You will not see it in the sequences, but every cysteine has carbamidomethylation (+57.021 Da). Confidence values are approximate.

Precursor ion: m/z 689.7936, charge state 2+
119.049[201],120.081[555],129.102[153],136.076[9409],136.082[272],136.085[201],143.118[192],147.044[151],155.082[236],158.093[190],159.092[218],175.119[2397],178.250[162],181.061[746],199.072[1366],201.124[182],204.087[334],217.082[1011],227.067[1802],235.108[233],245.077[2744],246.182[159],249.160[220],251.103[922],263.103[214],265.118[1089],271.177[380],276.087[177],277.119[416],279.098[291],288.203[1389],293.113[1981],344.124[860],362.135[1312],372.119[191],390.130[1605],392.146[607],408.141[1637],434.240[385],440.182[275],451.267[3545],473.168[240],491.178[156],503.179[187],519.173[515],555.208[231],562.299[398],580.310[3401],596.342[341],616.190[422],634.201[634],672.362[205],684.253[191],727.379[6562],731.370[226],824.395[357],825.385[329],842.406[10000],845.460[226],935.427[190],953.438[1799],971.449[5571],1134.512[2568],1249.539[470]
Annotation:
175.119 y1
288.203 y2
451.267 y3
580.310 y4
727.379 y5
842.406 y6
971.449 y7
1134.512 y8
1249.539 y9
245.077 b2
408.141 b3
158.093 y1-NH3
271.177 y2-NH3
434.240 y3-NH3
562.299 y4-H2O
824.395 y6-H2O
825.385 y6-NH3
953.438 y7-H2O
227.067 b2-H2O
390.130 b3-H2O
519.173 b4-H2O
634.201 b5-H2O
217.082 a2
235.108 int(DF-CO)
251.103 int(DY-CO)
263.103 int(DF)
265.118 int(YE-CO)
277.119 int(FE)
279.098 int(DY)
293.113 int(YE)
392.146 int(EDF)
440.182 int(FEY)
555.208 int(YEDF)
120.081 Imm-F
136.076 Imm-Y
Suggested sequence: EDYEDFEYIR
Confidence: high, 99%
Formula: C62H83N13O23
Monoisotopic mass: 1377.5725 Da
Mass error: +0.1 ppm
Explained intensity: 87%
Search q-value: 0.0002
Protein's organism: Homo sapiens
Residues whose order the peaks leave open: none

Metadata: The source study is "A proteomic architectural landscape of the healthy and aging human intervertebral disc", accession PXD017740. Taxon: Homo sapiens. Spatial proteomics of human lumbar intervertebral discs from a young and an aged cadaver, sampling 11 locations (outer and inner annulus fibrosus, nucleus pulposus and transition zone) across three disc levels to build a reference proteome and describe age-related changes. Sample details: material: intervertebral disc; extract: 4M guanidine hydrochloride extract, tryptic peptides; fraction: high pH reversed-phase fraction 2. Protein cleavage by trypsin. Which instrument and fragmentation? Orbitrap Fusion Lumos and HCD.